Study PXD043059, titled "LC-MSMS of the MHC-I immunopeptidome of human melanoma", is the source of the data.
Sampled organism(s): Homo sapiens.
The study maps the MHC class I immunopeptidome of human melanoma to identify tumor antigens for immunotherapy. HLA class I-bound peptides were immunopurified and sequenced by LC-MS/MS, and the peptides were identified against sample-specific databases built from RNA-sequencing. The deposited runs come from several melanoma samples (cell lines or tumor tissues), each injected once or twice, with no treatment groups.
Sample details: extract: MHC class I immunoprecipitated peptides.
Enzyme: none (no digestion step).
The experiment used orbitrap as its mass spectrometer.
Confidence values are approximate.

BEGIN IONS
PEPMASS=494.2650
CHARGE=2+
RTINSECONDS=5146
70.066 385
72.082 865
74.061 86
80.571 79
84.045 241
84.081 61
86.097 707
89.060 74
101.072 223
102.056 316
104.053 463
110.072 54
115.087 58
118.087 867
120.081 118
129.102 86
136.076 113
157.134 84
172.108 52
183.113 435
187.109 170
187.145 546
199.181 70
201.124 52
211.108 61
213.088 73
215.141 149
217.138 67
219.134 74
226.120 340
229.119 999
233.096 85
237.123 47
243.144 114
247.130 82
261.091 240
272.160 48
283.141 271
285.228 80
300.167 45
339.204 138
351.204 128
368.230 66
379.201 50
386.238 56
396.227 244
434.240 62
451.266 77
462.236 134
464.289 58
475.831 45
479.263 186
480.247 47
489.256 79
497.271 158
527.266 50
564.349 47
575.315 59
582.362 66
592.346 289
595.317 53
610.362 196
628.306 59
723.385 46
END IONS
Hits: {"TLGPQLMEV": 0.99}
PTMs: none
Error: +4.8 ppm
Share of listed intensity explained: 74%
Backbone bonds with an ion: 6 of 8
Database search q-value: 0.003
Protein: Transmembrane glycoprotein NMB (GPNMB, Q14956)
Position in protein: 202-210
Stretches of unproven order: T1-L2, P4-Q5
Ion assignments: 70.066 [Imm-P]; 72.082 [Imm-V]; 74.061 [a1]; 84.045 [Imm-E-H2O]; 86.097 [Imm-L/I]; 101.072 [Imm-Q]; 102.056 [Imm-E]; 104.053 [Imm-M]; 118.087 [y1]; 187.145 [a2]; 215.141 [b2]; 226.120 [internal PQ]; 229.119 [y2-H2O]; 233.096 [internal ME-CO]; 247.130 [y2]; 261.091 [internal ME]; 272.160 [b3]; 283.141 [internal GPQ]; 339.204 [internal PQL]; 351.204 [b4-H2O]; 396.227 [internal LGPQ]; 479.263 [b5-H2O]; 480.247 [b5-NH3]; 497.271 [b5]; 582.362 [a6]; 592.346 [b6-H2O]; 610.362 [b6]; 723.385 [b7-H2O]